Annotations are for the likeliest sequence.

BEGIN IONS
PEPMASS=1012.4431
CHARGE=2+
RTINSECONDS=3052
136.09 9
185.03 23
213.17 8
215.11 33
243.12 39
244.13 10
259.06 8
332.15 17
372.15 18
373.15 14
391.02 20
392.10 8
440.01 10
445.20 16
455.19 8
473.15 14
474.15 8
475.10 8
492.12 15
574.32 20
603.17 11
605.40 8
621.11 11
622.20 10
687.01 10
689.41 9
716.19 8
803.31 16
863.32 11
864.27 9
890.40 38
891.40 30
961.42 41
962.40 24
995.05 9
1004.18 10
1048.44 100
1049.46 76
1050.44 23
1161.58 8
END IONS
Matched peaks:
185.03,y1 +R[+10.0083]
332.15,y2 +F
445.20,y3 +L
574.32,y4 +E
689.41,y5 +D
803.31,y6 +N
890.40,y7 +S
961.42,y8 +A
1048.44,y9 +S
1161.58,y10 +I
243.12,b2 +LE
372.15,b3 +E
473.15,b4 +T
863.32,b7 +C[+57.0215]DD
455.19,b4-18
215.11,a2
605.40,a5
962.40,y8 isotope
1049.46,y9 isotope
Candidate peptides:
* LEETC[+57.0215]DDISASNDELFR[+10.0083] (99%)
PTMs: carbamidomethylation on C5 and a heavy SILAC label on R17
Theoretical neutral mass: 2022.8716 Da
Backbone bonds with an ion: 13 of 16
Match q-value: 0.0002
From protein: T-complex protein 1 subunit epsilon (CCT5, P40413)
Protein's organism: Saccharomyces cerevisiae
Neutral mass: 2022.872 Da

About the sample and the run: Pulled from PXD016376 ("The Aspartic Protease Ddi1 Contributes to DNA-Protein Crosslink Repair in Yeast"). Sample species: Saccharomyces cerevisiae. The study asks whether the conserved aspartic protease Ddi1 helps repair DNA-protein crosslinks in budding yeast. Chromatin from yeast lacking WSS1 and DDI1, complemented with either wild-type DDI1 or the protease-dead ddi1-D220A and treated with hydroxyurea, was compared by SILAC proteomics. Recorded for this sample: material: chromatin fraction. Digestion was done with trypsin. Instrument: Orbitrap Fusion, HCD. MS2 resolution: low (0.5 m/z tolerance).